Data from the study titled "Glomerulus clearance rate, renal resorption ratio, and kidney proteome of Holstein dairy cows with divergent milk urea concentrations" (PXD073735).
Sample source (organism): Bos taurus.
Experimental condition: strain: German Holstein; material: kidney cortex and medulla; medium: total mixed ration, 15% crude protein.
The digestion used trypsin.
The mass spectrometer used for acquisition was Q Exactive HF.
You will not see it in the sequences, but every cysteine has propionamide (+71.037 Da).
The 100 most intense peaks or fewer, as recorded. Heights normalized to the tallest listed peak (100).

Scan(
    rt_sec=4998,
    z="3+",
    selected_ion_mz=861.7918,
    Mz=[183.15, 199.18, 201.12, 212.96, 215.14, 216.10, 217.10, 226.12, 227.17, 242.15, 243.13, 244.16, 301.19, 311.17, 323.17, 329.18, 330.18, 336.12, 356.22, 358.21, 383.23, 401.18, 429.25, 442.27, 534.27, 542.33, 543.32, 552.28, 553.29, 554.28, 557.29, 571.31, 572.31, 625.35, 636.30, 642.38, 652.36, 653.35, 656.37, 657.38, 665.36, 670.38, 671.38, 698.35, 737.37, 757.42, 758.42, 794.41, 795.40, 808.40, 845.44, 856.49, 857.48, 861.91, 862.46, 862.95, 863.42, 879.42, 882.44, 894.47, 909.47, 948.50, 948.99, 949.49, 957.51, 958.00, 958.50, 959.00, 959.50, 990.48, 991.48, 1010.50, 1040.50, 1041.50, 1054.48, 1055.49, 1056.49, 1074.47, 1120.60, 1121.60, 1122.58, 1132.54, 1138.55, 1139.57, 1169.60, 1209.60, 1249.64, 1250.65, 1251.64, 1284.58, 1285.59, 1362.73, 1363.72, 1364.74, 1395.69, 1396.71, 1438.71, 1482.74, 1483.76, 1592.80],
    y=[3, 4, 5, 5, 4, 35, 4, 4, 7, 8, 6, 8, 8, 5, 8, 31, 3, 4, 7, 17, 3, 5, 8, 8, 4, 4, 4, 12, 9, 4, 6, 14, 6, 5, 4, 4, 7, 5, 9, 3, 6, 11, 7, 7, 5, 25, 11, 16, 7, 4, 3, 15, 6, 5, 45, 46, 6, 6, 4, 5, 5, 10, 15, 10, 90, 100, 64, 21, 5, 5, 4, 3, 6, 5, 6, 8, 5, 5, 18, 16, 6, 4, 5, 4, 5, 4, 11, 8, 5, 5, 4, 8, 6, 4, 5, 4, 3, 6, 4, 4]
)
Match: SQLLEVPPQTQLEYTVTNLAGGPK
How sure: high, 99%
Modifications: none
Backbone bonds with an ion: 16 of 23
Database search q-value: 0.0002
Protein: Lysophosphatidic acid phosphatase type 6 (ACP6, A6H757)
Protein positions: 79-102
Protein's organism: Bos taurus
Peak assignments:
958.00	y18(2+) 13C
957.51	y18(2+)
958.50	y18(2+) 13C2
216.10	b2
329.18	b3
757.42	y8
959.00	y18(2+) 13C3
1120.60	y11
358.21	y4
1121.60	y11 13C
948.99	y18-NH3(2+)
856.49	y9
571.31	b5
552.28	int. PPQTQ
670.38	b6
758.42	y8 13C
1249.64	y12
949.49	y18-NH3(2+) 13C
948.50	y18-H2O(2+)
656.37	y7
429.25	y5
323.17	int. PPQ
1362.73	y13
1250.65	y12 13C
442.27	b4
244.16	y2
242.15	int. QL
301.19	y3
671.38	b6 13C
356.22	int. LLE
227.17	int. LL
665.36	int. PPQTQL
572.31	b5 13C
243.13	int. LE
201.12	int. TV
311.17	b3-H2O
226.12	int. PQ
542.33	y6
217.10	b2 13C
554.28	b5-NH3
215.14	int. LE-CO
199.18	int. LL-CO
642.38	a6
330.18	b3 13C
657.38	y7 13C